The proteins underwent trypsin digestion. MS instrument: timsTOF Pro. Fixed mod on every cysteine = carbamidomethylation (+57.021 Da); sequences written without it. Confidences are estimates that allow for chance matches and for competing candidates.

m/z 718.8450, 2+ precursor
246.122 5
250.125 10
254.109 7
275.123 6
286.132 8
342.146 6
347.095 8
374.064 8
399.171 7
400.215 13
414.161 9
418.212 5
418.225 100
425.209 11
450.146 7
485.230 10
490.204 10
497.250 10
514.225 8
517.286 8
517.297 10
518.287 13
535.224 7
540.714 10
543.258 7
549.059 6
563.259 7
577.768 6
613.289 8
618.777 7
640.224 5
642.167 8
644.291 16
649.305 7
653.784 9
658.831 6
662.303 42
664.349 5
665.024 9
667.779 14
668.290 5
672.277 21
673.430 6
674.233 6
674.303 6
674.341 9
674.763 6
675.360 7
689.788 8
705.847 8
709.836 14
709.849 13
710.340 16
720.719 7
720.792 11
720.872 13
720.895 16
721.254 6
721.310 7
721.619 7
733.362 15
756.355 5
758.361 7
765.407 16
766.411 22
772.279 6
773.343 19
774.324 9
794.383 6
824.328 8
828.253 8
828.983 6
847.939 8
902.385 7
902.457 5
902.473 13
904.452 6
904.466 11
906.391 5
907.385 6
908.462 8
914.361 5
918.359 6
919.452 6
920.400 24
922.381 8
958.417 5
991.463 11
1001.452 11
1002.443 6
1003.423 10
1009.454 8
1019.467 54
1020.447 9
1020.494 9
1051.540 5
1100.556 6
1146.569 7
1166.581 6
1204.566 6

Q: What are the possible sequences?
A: LCNFHTFVPSSK, probability 99%

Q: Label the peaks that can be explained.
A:
- 418.225: y(4)
- 1019.467: b(8)
- 662.303: y(11)^2+
- 920.400: b(7)
- 672.277: b(5)
- 773.343: b(6)
- 765.407: y(7)
- 710.340: prec-17^2+
- 644.291: a(5)
- 400.215: y(4)-18
- 902.473: y(8)
- 709.849: prec-18^2+
- 1001.452: b(8)-18
- 517.297: y(5)
- 653.784: y(11)-17^2+
- 535.224: b(4)
- 399.171: NFH internal
- 902.385: b(7)-18
- 1002.443: b(8)-17
- 246.122: a(2)
- 664.349: y(6)